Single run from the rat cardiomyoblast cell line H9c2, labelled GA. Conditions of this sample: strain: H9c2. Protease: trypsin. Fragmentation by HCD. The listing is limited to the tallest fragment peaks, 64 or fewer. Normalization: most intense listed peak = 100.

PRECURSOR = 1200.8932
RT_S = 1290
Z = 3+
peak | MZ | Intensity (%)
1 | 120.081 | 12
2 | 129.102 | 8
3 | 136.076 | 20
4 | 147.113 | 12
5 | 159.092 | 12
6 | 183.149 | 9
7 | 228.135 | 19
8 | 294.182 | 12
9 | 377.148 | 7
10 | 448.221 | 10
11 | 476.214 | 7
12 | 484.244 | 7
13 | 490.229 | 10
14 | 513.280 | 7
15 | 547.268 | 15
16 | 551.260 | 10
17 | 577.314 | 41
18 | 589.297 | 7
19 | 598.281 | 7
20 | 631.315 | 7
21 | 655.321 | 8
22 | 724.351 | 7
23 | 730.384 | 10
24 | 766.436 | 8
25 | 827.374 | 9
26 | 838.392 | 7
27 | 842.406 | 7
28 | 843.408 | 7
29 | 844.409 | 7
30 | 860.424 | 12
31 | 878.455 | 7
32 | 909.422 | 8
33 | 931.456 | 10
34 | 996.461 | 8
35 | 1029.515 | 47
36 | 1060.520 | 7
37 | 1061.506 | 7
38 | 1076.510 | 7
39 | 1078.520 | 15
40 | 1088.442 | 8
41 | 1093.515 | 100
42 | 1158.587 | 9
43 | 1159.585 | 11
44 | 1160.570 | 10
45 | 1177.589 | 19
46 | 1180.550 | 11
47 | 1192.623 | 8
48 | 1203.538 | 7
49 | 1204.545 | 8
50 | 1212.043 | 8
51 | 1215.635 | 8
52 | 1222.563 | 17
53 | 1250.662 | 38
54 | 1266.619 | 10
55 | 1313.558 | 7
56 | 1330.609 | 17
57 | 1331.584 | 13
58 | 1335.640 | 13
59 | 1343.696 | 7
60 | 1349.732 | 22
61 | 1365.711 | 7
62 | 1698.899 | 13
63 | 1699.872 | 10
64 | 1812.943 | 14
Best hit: IGYNPDTVAFVPISGWNGDDM(ox)LEPSANM(ox)PWFK
Probability correct: 90%
Lower-ranked matches: none in contention
PTMs: oxidation on M21 and oxidation on M28
Monoisotopic mass: 3599.6377 Da
Precursor error: +5.6 ppm
Share of listed intensity explained: 59%
Backbone bonds with an ion: 15 of 31
Precursor neutral mass: 3599.658 Da
Order not fixed by the main ion series: I1-N4, P5-V8, P12-M21, P29-W30
Fragment annotation: 1093.515: y9, 1029.515: y9-CH4SO, 577.314: y4, 136.076: imm(Y), 1177.589: b11, 1222.563: y10, 547.268: y9(2+), 1078.520: b10, 1335.640: y11, 159.092: imm(W), 120.081: imm(F), 294.182: y2, 147.113: y1, 860.424: b8, 1159.585: b11-H2O, 1160.570: b11-NH3, 448.221: b4, 931.456: b9, 1204.545: y10-H2O, 996.461: y8, 909.422: y7, 129.102: y1-H2O, 655.321: internal PISGWN, 1203.538: y21-H2O(2+), 838.392: y6, 844.409: b8-H2O iso2, 484.244: internal PDTVA, 843.408: b8-H2O iso1, 724.351: y5, 842.406: b8-H2O, 1061.506: b10-NH3, 1060.520: b10-H2O